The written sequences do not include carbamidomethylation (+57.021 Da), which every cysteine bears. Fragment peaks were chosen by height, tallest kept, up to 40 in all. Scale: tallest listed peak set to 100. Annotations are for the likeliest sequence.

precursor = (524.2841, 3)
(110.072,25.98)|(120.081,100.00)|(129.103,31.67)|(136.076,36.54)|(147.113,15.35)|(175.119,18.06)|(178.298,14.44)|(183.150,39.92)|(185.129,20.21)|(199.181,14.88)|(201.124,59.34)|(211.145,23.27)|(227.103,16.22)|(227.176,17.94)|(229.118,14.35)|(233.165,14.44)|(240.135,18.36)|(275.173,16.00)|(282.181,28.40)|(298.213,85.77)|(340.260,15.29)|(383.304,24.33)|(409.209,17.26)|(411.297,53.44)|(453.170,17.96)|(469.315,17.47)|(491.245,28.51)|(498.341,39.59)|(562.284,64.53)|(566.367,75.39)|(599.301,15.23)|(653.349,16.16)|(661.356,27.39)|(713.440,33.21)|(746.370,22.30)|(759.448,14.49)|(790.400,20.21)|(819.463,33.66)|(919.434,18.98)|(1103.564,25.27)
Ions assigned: y1-H2O at 129.103 | y1 at 147.113 | y2-NH3 at 201.124 | b3-H2O at 240.135 | y3 at 275.173 | internal PIA at 282.181 | internal IAL at 298.213 | y5 at 491.245 | y6 at 562.284 | internal PIALEE at 653.349 | y7 at 661.356 | y8 at 790.400 | y9 at 919.434 | y11 at 1103.564
Suggested sequence: GSLPIALEEVATDGAK
Probability: 99%
Elemental formula: C68H115N17O25; Calculated monoisotopic mass: 1569.8250 Da; Precursor mass error: +3.5 ppm; Intensity explained: 38%; Bond coverage: 8 of 15; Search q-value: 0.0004

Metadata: The enzyme used for digestion was trypsin. These are HCD spectra acquired on Orbitrap Fusion Lumos.